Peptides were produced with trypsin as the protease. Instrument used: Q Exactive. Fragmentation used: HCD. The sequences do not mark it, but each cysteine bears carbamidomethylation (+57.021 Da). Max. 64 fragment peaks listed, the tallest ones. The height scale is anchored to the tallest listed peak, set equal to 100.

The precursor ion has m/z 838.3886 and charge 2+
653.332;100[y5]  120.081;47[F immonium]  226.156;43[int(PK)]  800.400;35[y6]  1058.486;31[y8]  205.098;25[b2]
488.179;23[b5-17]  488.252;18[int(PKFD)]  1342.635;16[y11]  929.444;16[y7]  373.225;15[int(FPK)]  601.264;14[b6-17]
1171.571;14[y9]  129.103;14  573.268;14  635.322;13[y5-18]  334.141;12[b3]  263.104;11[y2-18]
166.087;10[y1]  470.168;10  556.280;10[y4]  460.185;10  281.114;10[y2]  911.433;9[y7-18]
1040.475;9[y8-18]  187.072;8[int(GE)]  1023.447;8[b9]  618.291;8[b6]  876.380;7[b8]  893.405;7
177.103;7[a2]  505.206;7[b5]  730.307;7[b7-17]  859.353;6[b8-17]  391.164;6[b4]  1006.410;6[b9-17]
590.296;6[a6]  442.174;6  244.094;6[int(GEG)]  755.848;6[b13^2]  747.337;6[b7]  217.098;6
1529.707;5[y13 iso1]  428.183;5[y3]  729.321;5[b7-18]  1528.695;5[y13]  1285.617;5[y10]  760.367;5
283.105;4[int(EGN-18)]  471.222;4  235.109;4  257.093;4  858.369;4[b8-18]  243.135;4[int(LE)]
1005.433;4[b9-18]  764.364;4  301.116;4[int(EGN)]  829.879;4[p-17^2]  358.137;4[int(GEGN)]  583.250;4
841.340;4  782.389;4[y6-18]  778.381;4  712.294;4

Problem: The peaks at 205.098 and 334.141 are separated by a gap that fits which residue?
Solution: The peaks are 129.043 apart, matching glutamate (E) with residue mass 129.043.

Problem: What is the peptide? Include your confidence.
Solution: FGEGNLEEFPKFDF (confident)

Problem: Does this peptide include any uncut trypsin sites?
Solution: 1; cleavage was missed after K11.

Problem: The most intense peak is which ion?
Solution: The identity of the m/z 653.332 peak is y5: the last 5 residues (PKFDF), charge 1+.

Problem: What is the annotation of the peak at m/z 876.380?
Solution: The signal at m/z 876.380 is annotated b8: the first 8 residues (FGEGNLEE), charge 1+.